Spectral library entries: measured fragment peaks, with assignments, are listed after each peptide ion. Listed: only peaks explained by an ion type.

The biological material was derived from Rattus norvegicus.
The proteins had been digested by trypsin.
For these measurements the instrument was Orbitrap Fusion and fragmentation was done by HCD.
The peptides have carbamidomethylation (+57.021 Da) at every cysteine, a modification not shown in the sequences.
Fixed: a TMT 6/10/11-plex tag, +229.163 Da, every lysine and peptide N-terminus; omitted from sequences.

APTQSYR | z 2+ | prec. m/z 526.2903
[751.374, 100] (y6+)
[734.348, 23] (y6-NH3+)
[733.364, 7] (y6-H2O+)
[714.399, 38] (b5+)
[697.373, 5] (b5-NH3+)
[696.389, 17] (b5-H2O+)
[686.405, 15] (a5+)
[654.322, 10] (y5+)
[627.368, 35] (b4+)
[609.357, 4] (b4-H2O+)
[599.373, 13] (a4+)
[577.263, 4] (PTQSY internal)
[553.274, 8] (y4+)
[536.247, 6] (y4-NH3+)
[517.286, 10] (prec-H2O++)
[499.309, 28] (b3+)
[481.298, 15] (b3-H2O+)
[471.314, 6] (a3+)
[425.215, 9] (y3+)
[414.199, 12] (PTQS internal)
[408.189, 9] (y3-NH3+)
[376.191, 4] (y6++)
[338.183, 10] (y2+)
[327.167, 14] (PTQ internal)
[321.156, 20] (y2-NH3+)
[309.156, 17] (PTQ-H2O internal)
[301.208, 68] (b1+)
[273.213, 47] (a1+)
[251.103, 4] (SY internal)
[230.170, 89] (intact tag)
[223.108, 18] (SY-CO internal)
[199.108, 4] (PT internal)
[181.097, 4] (PT-H2O internal)
[175.119, 49] (y1+)
[171.113, 5] (PT-CO internal)
[158.093, 19] (y1-NH3+)
[136.076, 36] (imm(Y))
Confidence in the match: firm

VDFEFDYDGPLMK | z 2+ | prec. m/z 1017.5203
[1317.581, 3] (b9+)
[1260.557, 4] (b8+)
[1146.534, 2] (b7+ iso1)
[1145.534, 2] (b7+)
[1117.539, 2] (a7+)
[1052.565, 2] (y7+)
[982.469, 20] (b6+)
[868.449, 3] (b5+ iso1)
[867.441, 3] (b5+)
[839.450, 3] (a5+)
[774.473, 22] (y5+)
[720.376, 18] (b4+)
[717.451, 6] (y4+)
[692.381, 12] (a4+)
[620.399, 3] (y3+)
[591.333, 11] (b3+)
[563.338, 9] (a3+)
[541.191, 2] (FDYD internal)
[507.316, 17] (y2+)
[444.266, 53] (b2+)
[392.145, 4] (DFE internal)
[376.276, 28] (y1+)
[374.135, 3] (DFE-H2O internal)
[329.239, 16] (b1+)
[301.244, 18] (a1+)
[277.118, 2] (FE internal)
[268.166, 3] (GPL internal)
[263.103, 3] (DF internal)
[235.108, 8] (DF-CO internal)
[230.170, 100] (intact tag)
[211.144, 2] (PL internal)
[183.149, 4] (PL-CO internal)
[155.081, 3] (GP internal)
[136.076, 7] (imm(Y))
[120.081, 9] (imm(F))
Confidence in the match: firm

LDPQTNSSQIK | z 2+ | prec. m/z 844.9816
[1231.683, 14] (y9+)
[1214.658, 2] (y9-NH3+)
[1200.603, 3] (b9+)
[1072.547, 4] (b8+)
[1054.538, 2] (b8-H2O+)
[1006.570, 7] (y7+)
[905.524, 4] (y6+)
[898.485, 3] (b6+)
[888.499, 3] (y6-NH3+)
[870.485, 3] (a6+)
[836.469, 2] (prec-NH3++)
[835.985, 2] (prec-H2O++)
[791.483, 5] (y5+)
[704.450, 9] (y4+)
[683.393, 7] (b4+)
[655.396, 4] (a4+)
[617.418, 7] (y3+)
[600.390, 3] (y3-NH3+)
[555.334, 2] (b3+)
[489.360, 10] (y2+)
[458.281, 100] (b2+)
[441.210, 2] (PQTN internal)
[376.276, 29] (y1+)
[343.254, 19] (b1+)
[327.167, 3] (PQT internal)
[315.259, 17] (a1+)
[309.155, 2] (PQT-H2O internal)
[230.170, 81] (intact tag)
[226.118, 9] (PQ internal)
[216.098, 2] (TN internal)
[198.124, 2] (PQ-CO internal)
Confidence in the match: firm

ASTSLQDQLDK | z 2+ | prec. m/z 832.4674
[1060.557, 3] (b8+)
[932.492, 6] (b7+)
[732.446, 4] (y4+)
[604.387, 3] (y3+)
[576.320, 8] (b4+)
[558.309, 2] (b4-H2O+)
[548.325, 3] (a4+)
[491.303, 2] (y2+)
[489.289, 4] (b3+)
[461.292, 3] (a3+)
[388.240, 6] (b2+)
[376.276, 22] (y1+)
[301.207, 7] (b1+)
[273.212, 7] (a1+)
[230.170, 100] (intact tag)
Confidence in the match: firm